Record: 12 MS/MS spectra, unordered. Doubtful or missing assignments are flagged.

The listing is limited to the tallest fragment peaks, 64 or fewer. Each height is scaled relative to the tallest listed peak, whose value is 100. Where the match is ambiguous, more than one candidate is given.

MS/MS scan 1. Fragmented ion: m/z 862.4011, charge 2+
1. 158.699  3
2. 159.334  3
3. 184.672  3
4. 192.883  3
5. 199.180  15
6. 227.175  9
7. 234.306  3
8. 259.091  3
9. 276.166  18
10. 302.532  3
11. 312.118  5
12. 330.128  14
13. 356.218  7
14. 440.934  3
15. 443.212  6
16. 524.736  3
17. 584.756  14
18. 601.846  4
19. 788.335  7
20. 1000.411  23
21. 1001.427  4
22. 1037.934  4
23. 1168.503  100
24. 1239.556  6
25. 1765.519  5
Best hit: IIEEAPAPN[+0.9840]MEHDTR
Certainty: almost certain, 98%
Molecular formula: C72H114N20O27S; Intensity explained: 83%; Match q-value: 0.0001; Species: Caenorhabditis elegans; Measured neutral mass: 1722.788 Da
Explained peaks:
1168.503 → y10
1000.411 → y8
276.166 → y2
199.180 → a2
584.756 → y10 2+
330.128 → int. EEA
227.175 → b2
356.218 → b3
788.335 → y6
443.212 → int. IEEA
312.118 → int. EEA-H2O
259.091 → int. EE

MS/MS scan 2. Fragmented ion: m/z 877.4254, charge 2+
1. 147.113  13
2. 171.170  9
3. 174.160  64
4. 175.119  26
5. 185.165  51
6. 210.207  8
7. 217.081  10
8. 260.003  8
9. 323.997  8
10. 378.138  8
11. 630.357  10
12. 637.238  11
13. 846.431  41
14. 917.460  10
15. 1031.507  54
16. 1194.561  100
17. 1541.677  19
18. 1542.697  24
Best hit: IVDTMYNATN[+0.9840]NELVR
Certainty: highly likely, 85%
Other contenders: IVDTMYNATNN[+0.9840]ELVR - less likely, 10%
Molecular formula: C74H120N20O27S; Intensity explained: 68%; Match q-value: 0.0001; Species: Caenorhabditis elegans; Measured neutral mass: 1752.836 Da
Explained peaks (best match):
1194.561 → y10
1031.507 → y9
185.165 → a2
846.431 → y7
175.119 → y1
1541.677 → y13
630.357 → y5
917.460 → y8
217.081 → int. DT

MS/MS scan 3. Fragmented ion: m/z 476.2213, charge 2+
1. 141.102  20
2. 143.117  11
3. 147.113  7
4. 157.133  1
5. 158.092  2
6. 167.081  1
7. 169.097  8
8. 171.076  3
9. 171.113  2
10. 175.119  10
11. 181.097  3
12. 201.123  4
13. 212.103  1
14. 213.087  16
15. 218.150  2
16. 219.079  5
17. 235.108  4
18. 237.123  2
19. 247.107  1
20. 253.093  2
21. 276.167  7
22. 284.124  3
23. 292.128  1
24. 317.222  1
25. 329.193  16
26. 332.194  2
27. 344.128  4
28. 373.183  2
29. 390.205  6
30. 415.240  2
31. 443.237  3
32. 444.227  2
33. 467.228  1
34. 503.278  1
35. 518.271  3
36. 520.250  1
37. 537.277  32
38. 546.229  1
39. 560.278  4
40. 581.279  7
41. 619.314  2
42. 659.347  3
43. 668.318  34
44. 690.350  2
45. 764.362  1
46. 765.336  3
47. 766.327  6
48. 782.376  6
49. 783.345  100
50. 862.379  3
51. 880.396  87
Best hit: APN[+0.9840]MFNTR
Certainty: almost certain, 99%
Molecular formula: C40H62N12O13S; Intensity explained: 75%; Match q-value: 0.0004; Species: Caenorhabditis elegans; Measured neutral mass: 950.428 Da
Explained peaks:
783.345 → y6
880.396 → y7
668.318 → y5
537.277 → y4
141.102 → a2
213.087 → int. PN[+0.9840]
175.119 → y1
169.097 → b2
276.167 → y2
390.205 → y3
344.128 → int. PN[+0.9840]M
284.124 → b3
862.379 → y7-H2O
765.336 → y6-H2O
158.092 → y1-NH3
373.183 → y3-NH3
520.250 → y4-NH3

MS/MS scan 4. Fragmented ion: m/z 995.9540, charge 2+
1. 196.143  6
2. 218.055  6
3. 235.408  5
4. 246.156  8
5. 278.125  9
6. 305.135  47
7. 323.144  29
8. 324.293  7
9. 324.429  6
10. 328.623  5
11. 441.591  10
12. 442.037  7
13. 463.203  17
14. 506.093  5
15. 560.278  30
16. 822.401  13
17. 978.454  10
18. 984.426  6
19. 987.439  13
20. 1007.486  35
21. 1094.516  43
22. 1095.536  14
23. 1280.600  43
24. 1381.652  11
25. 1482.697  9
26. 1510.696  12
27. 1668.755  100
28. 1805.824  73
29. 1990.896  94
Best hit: NAHSAT[+27.9949]TWSGQYVGGAEAR
Certainty: about even, 55%
Other contenders: NAHS[+27.9949]ATTWSGQYVGGAEAR - less likely, 25%; NAHSATT[+27.9949]WSGQYVGGAEAR - less likely, 5%
Species: Streptomyces avidinii; Measured neutral mass: 1989.893 Da
Explained peaks (best match):
1668.755 → y16
1990.896 → prec
1805.824 → y17
305.135 → b3-H2O
1094.516 → y11
1280.600 → y12
1007.486 → y10
560.278 → y6
323.144 → b3
463.203 → b5-H2O
987.439 → prec-NH3 2+
822.401 → y8
1510.696 → y14
1381.652 → y13
246.156 → y2
984.426 → b9

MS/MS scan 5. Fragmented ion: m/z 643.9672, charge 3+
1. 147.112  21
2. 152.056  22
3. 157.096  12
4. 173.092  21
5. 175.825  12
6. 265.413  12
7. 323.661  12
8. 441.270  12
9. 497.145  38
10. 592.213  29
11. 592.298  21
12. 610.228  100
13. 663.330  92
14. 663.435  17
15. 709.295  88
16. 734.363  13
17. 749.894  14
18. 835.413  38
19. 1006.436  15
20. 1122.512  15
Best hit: C[+39.9949]HDTLVVDTATAAATSGEK
Certainty: more likely than not, 70%
Measured neutral mass: 1928.880 Da
Explained peaks:
610.228 → b5
663.330 → y7
709.295 → b6
497.145 → b4
835.413 → y9
592.213 → b5-H2O
147.112 → y1
592.298 → y6
173.092 → int. TA
1122.512 → y12
1006.436 → b9-H2O
734.363 → y8
323.661 → y7-NH3 2+

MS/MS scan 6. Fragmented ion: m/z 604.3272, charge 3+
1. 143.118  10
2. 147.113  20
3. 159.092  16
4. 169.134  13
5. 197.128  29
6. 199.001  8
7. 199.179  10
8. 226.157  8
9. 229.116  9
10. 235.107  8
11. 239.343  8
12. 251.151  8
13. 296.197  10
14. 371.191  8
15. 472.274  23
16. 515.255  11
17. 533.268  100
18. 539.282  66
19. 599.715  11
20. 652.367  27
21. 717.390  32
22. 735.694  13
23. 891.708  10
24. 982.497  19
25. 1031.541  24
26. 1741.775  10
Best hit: [+26.0157]-IGVENLQGSGLIAGETAR
Certainty: about even, 40%
Measured neutral mass: 1809.960 Da
Explained peaks:
533.268 → y5
539.282 → b5
717.390 → y7
197.128 → b2
652.367 → b6
1031.541 → y11
169.134 → a2
515.255 → y5-H2O
296.197 → b3
229.116 → int. VE
371.191 → int. IAGE

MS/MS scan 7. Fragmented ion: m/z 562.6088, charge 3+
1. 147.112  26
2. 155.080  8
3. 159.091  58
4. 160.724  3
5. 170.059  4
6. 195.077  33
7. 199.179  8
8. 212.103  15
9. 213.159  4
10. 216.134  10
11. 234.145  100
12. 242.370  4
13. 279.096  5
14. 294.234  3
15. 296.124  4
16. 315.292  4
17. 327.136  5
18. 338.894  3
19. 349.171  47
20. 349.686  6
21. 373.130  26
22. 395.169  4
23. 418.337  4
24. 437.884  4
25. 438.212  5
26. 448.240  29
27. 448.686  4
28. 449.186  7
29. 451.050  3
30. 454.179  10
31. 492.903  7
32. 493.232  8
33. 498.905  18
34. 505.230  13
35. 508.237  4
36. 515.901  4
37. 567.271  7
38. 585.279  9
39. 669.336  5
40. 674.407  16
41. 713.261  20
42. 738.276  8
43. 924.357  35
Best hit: NPTPGAYTWILVDSK with an aluminium ion in place of three protons (+23.958 Da); the site is not settled
Certainty: about even, 40%
Measured neutral mass: 1684.805 Da
Explained peaks:
234.145 → y2
159.091 → W immonium
195.077 → b2-NH3
147.112 → y1
373.130 → y3
212.103 → b2
216.134 → y2-H2O
585.279 → y5
155.080 → int. PG
567.271 → y5-H2O
349.686 → y6 2+
296.124 → b3-NH3
213.159 → int. LV

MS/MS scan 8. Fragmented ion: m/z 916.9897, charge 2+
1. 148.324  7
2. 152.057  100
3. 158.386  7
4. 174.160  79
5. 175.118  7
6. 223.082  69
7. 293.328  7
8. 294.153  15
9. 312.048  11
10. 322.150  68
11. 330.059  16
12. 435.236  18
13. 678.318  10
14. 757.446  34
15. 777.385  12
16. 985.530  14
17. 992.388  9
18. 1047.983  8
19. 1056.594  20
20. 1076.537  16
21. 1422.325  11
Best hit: [+27.9949]-GHVIDQVAEVPLVVSDK
Certainty: less likely, 35%
Measured neutral mass: 1831.965 Da
Explained peaks:
223.082 → b2
322.150 → b3
757.446 → y7
1056.594 → y10
435.236 → b4
1076.537 → b10
294.153 → a3
777.385 → b7
678.318 → b6

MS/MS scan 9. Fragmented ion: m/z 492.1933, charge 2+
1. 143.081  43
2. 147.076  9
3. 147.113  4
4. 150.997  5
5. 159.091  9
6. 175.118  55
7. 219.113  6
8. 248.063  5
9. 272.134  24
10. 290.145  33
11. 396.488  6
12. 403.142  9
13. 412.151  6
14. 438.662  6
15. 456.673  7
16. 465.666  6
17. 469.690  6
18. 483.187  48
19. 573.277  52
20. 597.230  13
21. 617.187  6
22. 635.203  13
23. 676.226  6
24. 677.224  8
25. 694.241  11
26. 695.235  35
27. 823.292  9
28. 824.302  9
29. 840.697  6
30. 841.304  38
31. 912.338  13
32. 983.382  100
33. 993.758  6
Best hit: AAEDPWDR with an aluminium ion in place of three protons (+23.958 Da); the site is not settled
Certainty: highly likely, 90%
Species: Caenorhabditis elegans; Measured neutral mass: 982.372 Da
Explained peaks:
983.382 → prec
175.118 → y1
573.277 → y4
483.187 → prec-H2O 2+
143.081 → b2
841.304 → y6
290.145 → y2
272.134 → y2-H2O
912.338 → y7
694.241 → b6
159.091 → W immonium
824.302 → y6-H2O 13C
823.292 → y6-H2O
456.673 → y7 2+
676.226 → b6-H2O
412.151 → y6-H2O 2+

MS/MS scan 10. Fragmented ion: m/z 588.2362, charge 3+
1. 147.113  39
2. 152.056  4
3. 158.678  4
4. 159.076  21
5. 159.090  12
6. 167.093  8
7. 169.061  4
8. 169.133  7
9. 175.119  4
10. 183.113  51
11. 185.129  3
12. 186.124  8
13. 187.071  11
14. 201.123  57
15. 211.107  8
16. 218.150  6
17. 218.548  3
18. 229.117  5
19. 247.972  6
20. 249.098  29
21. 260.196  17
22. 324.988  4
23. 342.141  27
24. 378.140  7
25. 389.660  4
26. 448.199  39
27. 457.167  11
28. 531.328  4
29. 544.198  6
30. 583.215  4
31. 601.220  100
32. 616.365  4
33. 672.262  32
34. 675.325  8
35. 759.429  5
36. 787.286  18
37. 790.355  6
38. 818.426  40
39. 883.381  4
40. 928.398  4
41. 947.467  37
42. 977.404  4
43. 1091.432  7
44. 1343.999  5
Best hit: YFHINDGEDAGSDH[+57.0215]E
Certainty: about even, 50%
Other contenders: YFHINDGEDAGSDHE[+57.0215] - less likely, 25%
Measured neutral mass: 1761.687 Da
Explained peaks (best match):
601.220 → y5
448.199 → b3
672.262 → y6
342.141 → y2
787.286 → y7
457.167 → y3
675.325 → b5
1091.432 → b9
790.355 → b6
544.198 → y4
583.215 → y5-H2O

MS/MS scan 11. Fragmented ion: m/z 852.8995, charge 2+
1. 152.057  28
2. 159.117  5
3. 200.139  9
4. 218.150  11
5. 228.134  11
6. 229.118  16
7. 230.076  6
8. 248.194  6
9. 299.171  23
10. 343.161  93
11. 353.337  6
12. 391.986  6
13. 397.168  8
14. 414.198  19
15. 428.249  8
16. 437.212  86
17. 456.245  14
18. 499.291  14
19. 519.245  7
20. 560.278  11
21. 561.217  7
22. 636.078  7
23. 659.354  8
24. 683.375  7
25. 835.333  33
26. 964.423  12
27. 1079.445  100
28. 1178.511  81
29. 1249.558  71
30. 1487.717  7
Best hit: LDNLAVDTTNEAN[+0.9840]DAK
Certainty: more likely than not, 80%
Other contenders: LDNLAVDTTN[+0.9840]EANDAK - less likely, 15%
Species: Caenorhabditis elegans; Measured neutral mass: 1703.784 Da
Explained peaks (best match):
1079.445 → y10
343.161 → b3
1178.511 → y11
1249.558 → y12
299.171 → int. NLA
414.198 → int. DNLA
229.118 → b2
456.245 → b4
964.423 → y9
228.134 → int. NL
218.150 → y2
200.139 → y2-H2O
428.249 → a4
519.245 → y5
230.076 → int. DN

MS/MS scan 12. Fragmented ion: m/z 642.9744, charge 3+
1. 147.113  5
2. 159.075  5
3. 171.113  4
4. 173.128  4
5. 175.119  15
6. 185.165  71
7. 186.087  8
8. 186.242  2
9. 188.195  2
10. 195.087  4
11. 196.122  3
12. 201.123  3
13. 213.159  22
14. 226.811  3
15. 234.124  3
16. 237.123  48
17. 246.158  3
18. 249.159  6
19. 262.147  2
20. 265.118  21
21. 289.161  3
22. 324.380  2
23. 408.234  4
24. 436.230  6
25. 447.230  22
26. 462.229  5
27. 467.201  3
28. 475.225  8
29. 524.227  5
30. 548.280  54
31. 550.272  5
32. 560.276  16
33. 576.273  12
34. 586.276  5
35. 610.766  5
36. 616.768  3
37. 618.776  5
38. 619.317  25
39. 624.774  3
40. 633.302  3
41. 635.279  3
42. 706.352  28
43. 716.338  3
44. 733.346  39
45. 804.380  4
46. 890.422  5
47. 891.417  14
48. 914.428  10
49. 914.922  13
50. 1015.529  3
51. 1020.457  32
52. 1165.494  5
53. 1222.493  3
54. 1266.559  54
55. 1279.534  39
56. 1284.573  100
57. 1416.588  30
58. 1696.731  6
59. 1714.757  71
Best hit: VLGQLHGGPS[+27.9949]SC[+57.0215]SATGTNR
Certainty: about even, 40%
Other contenders: VLGQLHGGPSS[+27.9949]C[+57.0215]SATGTNR - about even, 40%; VLGQLHGGPSSC[+57.0215]S[+27.9949]ATGTNR - less likely, 10%
Species: Achromobacter lyticus; Measured neutral mass: 1925.901 Da
Explained peaks (best match):
185.165 → a2
1714.757 → y17
548.280 → y5
1279.534 → y13
1416.588 → y14
706.352 → y7
619.317 → y6
447.230 → y4
213.159 → b2
175.119 → y1
914.922 → y18 2+ 13C
914.428 → y18 2+
186.087 → int. GQ
1696.731 → y17-H2O
436.230 → int. GQLH
159.075 → int. SA
1165.494 → y11
195.087 → int. HG
171.113 → int. LG
289.161 → y2

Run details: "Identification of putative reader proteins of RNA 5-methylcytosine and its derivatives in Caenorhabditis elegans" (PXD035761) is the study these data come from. Derived from Caenorhabditis elegans. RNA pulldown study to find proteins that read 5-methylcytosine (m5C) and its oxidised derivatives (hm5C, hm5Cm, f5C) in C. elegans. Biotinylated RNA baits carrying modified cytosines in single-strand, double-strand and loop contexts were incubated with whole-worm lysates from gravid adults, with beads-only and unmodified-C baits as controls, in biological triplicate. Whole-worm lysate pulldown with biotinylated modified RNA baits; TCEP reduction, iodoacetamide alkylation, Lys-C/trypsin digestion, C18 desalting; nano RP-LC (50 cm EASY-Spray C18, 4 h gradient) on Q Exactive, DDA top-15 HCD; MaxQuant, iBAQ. enzyme=trypsin. The peptides were measured on Q Exactive. Peaks come from MaxQuant's processed lists, in which most multiply charged fragments are given as 1+.